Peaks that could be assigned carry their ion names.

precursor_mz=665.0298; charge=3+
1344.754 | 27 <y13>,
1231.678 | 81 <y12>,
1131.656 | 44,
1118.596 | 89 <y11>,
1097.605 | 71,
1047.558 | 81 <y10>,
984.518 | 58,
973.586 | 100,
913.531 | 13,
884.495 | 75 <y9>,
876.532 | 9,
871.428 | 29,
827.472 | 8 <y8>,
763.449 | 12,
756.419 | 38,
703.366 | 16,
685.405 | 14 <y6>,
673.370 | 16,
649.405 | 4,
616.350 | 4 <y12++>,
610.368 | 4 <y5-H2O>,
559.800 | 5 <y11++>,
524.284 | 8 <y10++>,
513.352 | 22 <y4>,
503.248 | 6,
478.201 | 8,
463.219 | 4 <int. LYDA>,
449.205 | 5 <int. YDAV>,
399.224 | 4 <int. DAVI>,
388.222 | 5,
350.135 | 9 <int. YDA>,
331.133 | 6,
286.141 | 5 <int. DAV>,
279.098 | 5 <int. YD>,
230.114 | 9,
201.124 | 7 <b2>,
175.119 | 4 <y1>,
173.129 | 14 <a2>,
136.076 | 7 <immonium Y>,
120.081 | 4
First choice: SLYDAVILAYGAAGDKPLR 99%
Molecular formula: C91H145N23O27
Calculated mass: 1992.0680 Da
Error: -0.2 ppm
Neutral mass: 1992.068 Da

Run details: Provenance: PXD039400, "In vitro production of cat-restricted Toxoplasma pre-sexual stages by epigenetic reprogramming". The study covers Homo sapiens and Toxoplasma gondii RH. Sample details: strain: RH AP2XII-1 mAID / AP2XI-2 mAID; material: infected human foreskin fibroblast cells; genotype: AP2XII-1 and AP2XI-2 conditional double knockdown (auxin-inducible degron); treatment: indole-3-acetic acid (AP2 depletion); time: 48 h; medium: DMEM with 10% fetal bovine serum. The peptides come from proteins digested with trypsin. Acquired on Q Exactive HF.